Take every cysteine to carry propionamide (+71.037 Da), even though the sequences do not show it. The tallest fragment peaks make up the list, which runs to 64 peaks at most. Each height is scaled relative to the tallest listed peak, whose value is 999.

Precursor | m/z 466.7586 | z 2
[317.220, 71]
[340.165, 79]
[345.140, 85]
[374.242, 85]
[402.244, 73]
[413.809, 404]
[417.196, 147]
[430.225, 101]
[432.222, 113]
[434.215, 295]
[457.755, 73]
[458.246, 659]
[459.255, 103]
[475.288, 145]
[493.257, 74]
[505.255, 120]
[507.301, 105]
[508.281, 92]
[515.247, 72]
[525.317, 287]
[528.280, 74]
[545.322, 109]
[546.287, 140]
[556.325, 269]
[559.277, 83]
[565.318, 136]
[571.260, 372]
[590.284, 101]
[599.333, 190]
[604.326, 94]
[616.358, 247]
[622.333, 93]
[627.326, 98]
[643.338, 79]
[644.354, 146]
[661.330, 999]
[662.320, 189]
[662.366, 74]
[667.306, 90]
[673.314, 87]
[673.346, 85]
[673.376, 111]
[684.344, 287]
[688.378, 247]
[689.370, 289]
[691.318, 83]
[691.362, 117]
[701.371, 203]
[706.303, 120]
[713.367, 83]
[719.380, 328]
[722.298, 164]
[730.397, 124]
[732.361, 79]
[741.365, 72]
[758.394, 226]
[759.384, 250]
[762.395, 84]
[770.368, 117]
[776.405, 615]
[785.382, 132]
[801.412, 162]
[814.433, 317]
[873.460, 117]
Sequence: RGYGPLGGR, probability 99%
PTMs: none
Calculated monoisotopic mass: 931.4988 Da
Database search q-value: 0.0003
Organism: Homo sapiens
Residues whose order the peaks leave open: none
Annotated peaks:
402.244 → y(4)
556.325 → y(6)
719.380 → y(7)
776.405 → y(8)
434.215 → b(4)
644.354 → b(6)
701.371 → b(7)
758.394 → b(8)
759.384 → y(8)-NH3
417.196 → b(4)-NH3
627.326 → b(6)-NH3
684.344 → b(7)-NH3
741.365 → b(8)-NH3
616.358 → a(6)
673.376 → a(7)
730.397 → a(8)
457.755 → precursor-H2O^2
458.246 → precursor-NH3^2

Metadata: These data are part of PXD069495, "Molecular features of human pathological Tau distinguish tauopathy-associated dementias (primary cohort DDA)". The sample was prepared from Homo sapiens. Conditions of this sample: material: cerebral cortex; clinical group: Alzheimer disease; extract: sarkosyl-insoluble fraction. Proteins were subjected to digestion with trypsin. Recorded on timsTOF Pro.